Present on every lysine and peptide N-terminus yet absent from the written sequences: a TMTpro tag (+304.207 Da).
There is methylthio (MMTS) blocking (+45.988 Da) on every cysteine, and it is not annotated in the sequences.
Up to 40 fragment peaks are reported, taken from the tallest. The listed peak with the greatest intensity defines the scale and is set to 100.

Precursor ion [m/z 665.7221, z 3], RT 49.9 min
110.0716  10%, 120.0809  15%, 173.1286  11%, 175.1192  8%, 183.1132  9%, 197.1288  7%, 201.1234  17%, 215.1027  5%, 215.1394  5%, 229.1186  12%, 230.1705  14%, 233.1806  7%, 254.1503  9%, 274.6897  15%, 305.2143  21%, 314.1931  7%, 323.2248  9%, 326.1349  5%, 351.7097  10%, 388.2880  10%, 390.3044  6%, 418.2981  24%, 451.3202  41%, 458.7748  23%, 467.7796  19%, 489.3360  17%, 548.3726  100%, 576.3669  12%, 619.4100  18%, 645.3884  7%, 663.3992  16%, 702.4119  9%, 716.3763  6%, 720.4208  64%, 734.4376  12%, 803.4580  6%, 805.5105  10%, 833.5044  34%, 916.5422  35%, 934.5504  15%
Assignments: internal TV-CO 173.1286, internal TV-H2O 183.1132, internal LT-H2O 197.1288, internal TV 201.1234, internal VD 215.1027, internal LT 215.1394, internal VE 229.1186, y2++ 274.6897, intact tag 305.2143, a1 390.3044, b1 418.2981, y1 451.3202, b2 489.3360, y2 548.3726, b3 576.3669, y3 619.4100, b4-H2O 645.3884, b4 663.3992, b5-H2O 702.4119, b5 720.4208, y4 734.4376, a6 805.5105, b6 833.5044, b7-H2O 916.5422, b7 934.5504
Possible sequences:
1) IASSGLTVEVDAPK (99%)
Mods: only the fixed ones; Elemental formula: C76[13C]14H153N17[15N]4O28; Error: -5.0 ppm; Explained intensity: 77%; Backbone bonds with an ion: 11 of 13; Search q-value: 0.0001; Source protein: Keratin, type I cytoskeletal 18 (KRT18, P05783); Location: 228-241; Order not shown by the fragments: V8-V10

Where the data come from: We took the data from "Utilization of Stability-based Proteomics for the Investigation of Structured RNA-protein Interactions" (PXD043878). Species sampled: Homo sapiens. The protease used was trypsin. Run on Orbitrap Exploris 480, fragmented with HCD.